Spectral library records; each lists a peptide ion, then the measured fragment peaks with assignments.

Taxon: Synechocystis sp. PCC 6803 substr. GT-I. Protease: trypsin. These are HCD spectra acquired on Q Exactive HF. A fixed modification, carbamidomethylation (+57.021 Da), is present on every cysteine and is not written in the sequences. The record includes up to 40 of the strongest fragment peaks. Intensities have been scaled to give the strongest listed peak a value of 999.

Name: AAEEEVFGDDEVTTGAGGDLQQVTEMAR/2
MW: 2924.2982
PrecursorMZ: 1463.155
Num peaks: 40
246.156 146 y2
259.092 74 int(EE)
272.124 72 b3
330.129 64 int(AEE)
358.160 63 int(EEV)
377.197 199 y3
388.135 91 int(EEE)
401.167 111 b4
506.239 146 y4
530.209 277 b5
558.242 64
584.256 67
601.283 71 a6
607.287 418 y5
611.267 82 b6-H2O
629.278 344 b6
663.263 99
706.357 203 y6
776.347 160 b7
834.417 209 y7
962.473 162 y8
1063.421 65 b10
1075.558 260 y9
1174.449 62 b11-H2O
1190.583 79 y10
1192.464 159 b11
1247.608 174 y11
1291.535 117 b12
1304.628 687 y12
1375.669 217 y13
1432.686 710 y14
1533.734 471 y15
1634.782 999 y16
1687.874 112
1733.850 261 y17
1862.890 141 y18
1977.920 173 y19
2092.949 125 y20
2149.970 477 y21
2297.041 347 y22
Confidence: very strong

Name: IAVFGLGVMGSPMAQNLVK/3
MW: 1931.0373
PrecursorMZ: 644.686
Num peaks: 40
147.113 198 y1
153.102 99
157.134 239 a2
173.129 221
185.129 497 b2
201.106 131 int(PM-CO)
201.123 141
210.026 83
228.134 114 int(NL)
229.101 92 int(PM)
239.175 93
271.129 120
284.197 197 b3
318.182 92 int(AVF)
327.203 107 int(NLV)
375.202 85 int(AVFG)
446.278 108
450.752 653 y8++
473.307 125 y4
474.272 104
488.286 110 b5
545.308 117
584.351 231
601.368 161 b6
655.323 132 int(PMAQNL)
658.393 206 b7
672.404 461 y6
754.390 94
757.462 226 b8
775.418 153
803.445 286 y7
888.506 163 b9
900.498 999 y8
904.474 203
987.531 128 y9
1026.538 115 y10-H2O
1044.552 426 y10
1088.618 99
1157.581 96 y11-H2O
1175.593 214 y11
Confidence: very strong

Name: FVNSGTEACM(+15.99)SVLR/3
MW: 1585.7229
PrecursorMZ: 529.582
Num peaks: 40
120.081 512 imm F
129.102 237
133.043 292 imm C(cam)
136.076 897
159.113 999
169.134 156
175.119 486 y1
185.165 145
187.108 195
197.129 155
209.700 181
219.149 441 a2
233.096 138
247.144 165 b2
261.091 208
272.172 697
288.203 185 y2
292.129 208
315.202 158
332.128 181
423.217 225
474.304 374 y4
477.211 168
500.776 150
552.279 179
557.342 218 y5-CH4SO
621.339 293 y5
650.293 726
674.352 229
692.855 248
717.378 146
781.368 206 y6
784.395 210
799.432 207
802.402 140
850.409 297
852.410 193 y7
855.431 163
1000.549 266
1018.497 173 y9-CH4SO
Confidence: very strong

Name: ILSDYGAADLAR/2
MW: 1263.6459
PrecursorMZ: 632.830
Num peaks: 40
136.076 190 imm Y
157.134 47
173.129 28 int(LS-CO)
175.119 92 y1
199.181 829 a2
201.124 55 int(LS)
203.066 33 int(SD)
209.435 35
209.448 20
217.137 43
221.092 21 int(YG)
227.176 346 b2
230.077 21
246.156 20 y2
251.102 21
290.146 20
298.140 30 int(LSD-H2O)
314.207 44 b3
316.150 51 int(LSD)
359.240 147 y3
366.129 33 int(SDY)
411.224 25 b4-H2O
418.717 22 y8++
429.235 28 b4
451.221 28
474.268 44 y4
479.214 30 int(LSDY)
545.305 124 y5
551.264 21
616.342 88 y6
673.363 471 y7
836.427 356 y8
862.401 28
951.454 199 y9
1020.475 35 y10-H2O
1038.486 999 y10
1048.475 24
1078.545 20
1082.484 25
1151.570 112 y11
Confidence: very strong

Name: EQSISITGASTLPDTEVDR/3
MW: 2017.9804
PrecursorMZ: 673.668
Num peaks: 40
153.066 29
159.077 29 int(TG)
173.129 40 int(SI-CO)
175.119 94 y1
187.144 41 int(IT-CO)
201.124 35 int(SI)
215.139 40 int(IT)
240.098 71 b2-H2O
258.109 40 b2
299.135 37
327.130 76 b3-H2O
371.193 29
394.209 40
399.704 66
412.219 81
416.196 196 y7++
422.203 44
430.231 46
440.214 68 b4-H2O
444.227 33
509.237 43
527.246 39 b5-H2O
549.800 42
617.338 37
619.305 188 y5
622.320 33
640.330 32 b6-H2O
734.331 61 y6
780.388 33
801.461 30
816.413 35 b8
831.385 999 y7
869.437 31 b9-H2O
888.495 65
944.469 71 y8
1039.510 37
1045.515 53 y9
1096.530 34
1131.577 45
1132.557 76 y10
Confidence: very strong

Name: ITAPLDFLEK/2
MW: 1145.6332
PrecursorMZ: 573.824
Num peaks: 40
84.081 37 imm K-NH3
86.097 999 imm L/I
120.081 93 imm F
129.102 53 y1-H2O
130.086 47 y1-NH3
136.076 94
141.102 50 int(AP-CO)
142.123 117
147.113 108 y1
169.097 40 int(AP)
171.113 39
183.149 141 int(PL-CO)
187.144 357 a2
197.129 635 b2-H2O
199.108 121
211.144 108 int(PL)
213.087 45
215.139 243 b2
227.103 64
268.166 230 b3-H2O
276.155 41 y2
284.124 38
326.171 115 y5++
347.183 50
389.239 49 y3
431.239 479 y7++
466.758 55 y8++
473.238 73 int(PLDF)
492.790 61
536.308 95 y4
586.323 57 int(PLDFL)
619.364 49
651.335 115 y5
715.366 51 int(PLDFLE)
764.419 94 y6
861.472 445 y7
887.523 38
918.514 42
932.508 315 y8
1033.557 151 y9
Confidence: very strong